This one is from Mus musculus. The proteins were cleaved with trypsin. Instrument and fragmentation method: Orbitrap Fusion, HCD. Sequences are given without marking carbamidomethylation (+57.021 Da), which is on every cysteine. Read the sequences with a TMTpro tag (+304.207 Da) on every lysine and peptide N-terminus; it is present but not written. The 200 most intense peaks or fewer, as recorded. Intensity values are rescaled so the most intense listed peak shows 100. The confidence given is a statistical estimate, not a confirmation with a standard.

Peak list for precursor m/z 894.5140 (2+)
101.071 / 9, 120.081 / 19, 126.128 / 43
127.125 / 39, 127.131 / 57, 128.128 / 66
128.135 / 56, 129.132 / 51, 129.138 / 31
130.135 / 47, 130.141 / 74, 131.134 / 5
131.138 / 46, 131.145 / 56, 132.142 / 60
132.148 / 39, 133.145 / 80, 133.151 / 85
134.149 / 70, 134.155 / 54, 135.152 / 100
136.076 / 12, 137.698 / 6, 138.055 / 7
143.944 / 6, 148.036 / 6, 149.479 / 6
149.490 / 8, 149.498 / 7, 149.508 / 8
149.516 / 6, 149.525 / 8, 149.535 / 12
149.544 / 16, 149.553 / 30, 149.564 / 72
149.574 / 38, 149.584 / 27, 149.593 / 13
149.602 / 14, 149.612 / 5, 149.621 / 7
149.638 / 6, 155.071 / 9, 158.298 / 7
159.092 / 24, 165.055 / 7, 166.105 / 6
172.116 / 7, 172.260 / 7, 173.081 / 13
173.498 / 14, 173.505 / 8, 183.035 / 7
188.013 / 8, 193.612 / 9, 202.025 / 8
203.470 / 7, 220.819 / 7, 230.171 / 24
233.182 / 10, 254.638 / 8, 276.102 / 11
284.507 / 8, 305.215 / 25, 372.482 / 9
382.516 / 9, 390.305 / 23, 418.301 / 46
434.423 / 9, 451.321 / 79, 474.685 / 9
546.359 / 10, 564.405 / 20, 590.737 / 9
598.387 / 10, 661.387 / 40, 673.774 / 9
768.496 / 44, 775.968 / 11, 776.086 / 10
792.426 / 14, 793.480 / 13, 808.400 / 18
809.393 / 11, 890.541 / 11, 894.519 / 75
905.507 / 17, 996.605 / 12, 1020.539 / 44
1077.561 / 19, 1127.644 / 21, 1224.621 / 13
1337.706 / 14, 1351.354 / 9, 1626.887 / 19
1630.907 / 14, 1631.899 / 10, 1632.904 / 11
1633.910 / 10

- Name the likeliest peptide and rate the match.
  LQDMLDGFIK [secure]

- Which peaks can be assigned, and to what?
  451.32 y1+; 564.41 y2+; 768.50 y4+; 996.61 y6+; 1127.64 y7+; 418.30 b1+; 546.36 b2+; 661.39 b3+; 792.43 b4+; 905.51 b5+; 1020.54 b6+; 1077.56 b7+; 1224.62 b8+; 1337.71 b9+; 390.31 a1+; 894.52 precursor++; 101.07 Imm-Q; 120.08 Imm-F; 305.22 intact tag; 126.13 reporter ion; 127.13 reporter ion; 127.13 reporter ion; 128.13 reporter ion; 128.14 reporter ion; 129.13 reporter ion; 129.14 reporter ion; 130.14 reporter ion; 130.14 reporter ion; 131.13 reporter ion; 131.14 reporter ion; 131.15 reporter ion; 132.14 reporter ion; 132.15 reporter ion; 133.15 reporter ion; 133.15 reporter ion; 134.15 reporter ion; 134.16 reporter ion; 135.15 reporter ion

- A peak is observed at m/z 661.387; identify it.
  The annotation at m/z 661.387 is b3+, which stands for the first 3 residues (LQD), charge 1+.